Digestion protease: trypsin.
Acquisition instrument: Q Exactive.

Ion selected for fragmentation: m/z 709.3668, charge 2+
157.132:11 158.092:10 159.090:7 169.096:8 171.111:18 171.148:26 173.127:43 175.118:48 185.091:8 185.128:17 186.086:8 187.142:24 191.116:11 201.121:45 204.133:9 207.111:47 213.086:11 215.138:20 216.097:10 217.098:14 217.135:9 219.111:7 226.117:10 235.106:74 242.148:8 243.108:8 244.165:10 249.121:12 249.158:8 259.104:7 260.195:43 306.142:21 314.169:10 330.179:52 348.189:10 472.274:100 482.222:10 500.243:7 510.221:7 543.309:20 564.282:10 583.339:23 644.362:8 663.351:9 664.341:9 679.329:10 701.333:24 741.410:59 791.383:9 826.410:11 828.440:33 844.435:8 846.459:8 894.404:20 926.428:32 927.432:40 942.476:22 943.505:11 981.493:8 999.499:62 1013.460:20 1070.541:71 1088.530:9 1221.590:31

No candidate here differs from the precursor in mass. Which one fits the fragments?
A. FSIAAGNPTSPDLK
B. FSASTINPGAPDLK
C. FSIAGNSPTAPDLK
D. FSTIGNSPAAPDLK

C
The b and y ions that match come to 6 for A, 5 for B, 11 for C and 4 for D.

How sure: 0.99
Assigned peaks:
157.132: int(IA-CO)
169.096: int(AP)
173.127: int(SI-CO)
185.091: int(SP)
185.128: int(IA)
201.121: int(SI)
207.111: a2
213.086: int(PD)
217.098: b2-H2O
235.106: b2
242.148: int(IAG)
243.108: int(AGN)
259.104: int(GNS)
260.195: y2
330.179: b3-H2O
348.189: b3
472.274: y4
482.222: int(PTAPD)
543.309: y5
644.362: y6
741.410: y7
828.440: y8
942.476: y9
981.493: y10-H2O
999.499: y10
1070.541: y11